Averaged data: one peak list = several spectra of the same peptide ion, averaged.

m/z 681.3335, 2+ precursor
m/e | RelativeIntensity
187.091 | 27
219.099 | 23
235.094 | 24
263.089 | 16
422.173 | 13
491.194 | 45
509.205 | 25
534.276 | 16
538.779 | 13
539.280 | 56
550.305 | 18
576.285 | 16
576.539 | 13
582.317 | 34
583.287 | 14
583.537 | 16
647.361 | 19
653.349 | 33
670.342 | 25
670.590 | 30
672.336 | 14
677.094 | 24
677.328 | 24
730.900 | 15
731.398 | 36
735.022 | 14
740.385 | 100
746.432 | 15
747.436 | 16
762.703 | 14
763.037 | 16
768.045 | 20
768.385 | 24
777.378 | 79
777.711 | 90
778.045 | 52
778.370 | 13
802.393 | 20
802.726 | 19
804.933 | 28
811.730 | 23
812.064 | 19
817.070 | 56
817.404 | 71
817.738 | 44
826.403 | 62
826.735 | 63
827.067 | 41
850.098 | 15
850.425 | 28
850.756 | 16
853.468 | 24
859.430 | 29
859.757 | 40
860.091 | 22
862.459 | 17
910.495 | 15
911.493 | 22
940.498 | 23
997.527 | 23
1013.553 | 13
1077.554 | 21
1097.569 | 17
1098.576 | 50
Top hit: Q[-17.0265]FYSLSAGNVHR - 90%
Modifications: cyclisation to pyroglutamate on Q1
Elemental formula: C61H88N18O18
Explained intensity: 17%
Protein: Cysteine desulfurase CsdA (csdA, Q46925)
Position in protein: 41-52
Species: Escherichia coli
Residues whose order the peaks leave open: Q1-Y3, G8-R12
Assignments: 422.173: b3; 491.194: b4-H2O; 509.205: b4; 582.317: y5; 653.349: y6; 672.336: parent-H2O(2+); 740.385: y7; 853.468: y8; 940.498: y9

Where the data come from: Material from Escherichia coli was analysed. Fragmentation by HCD.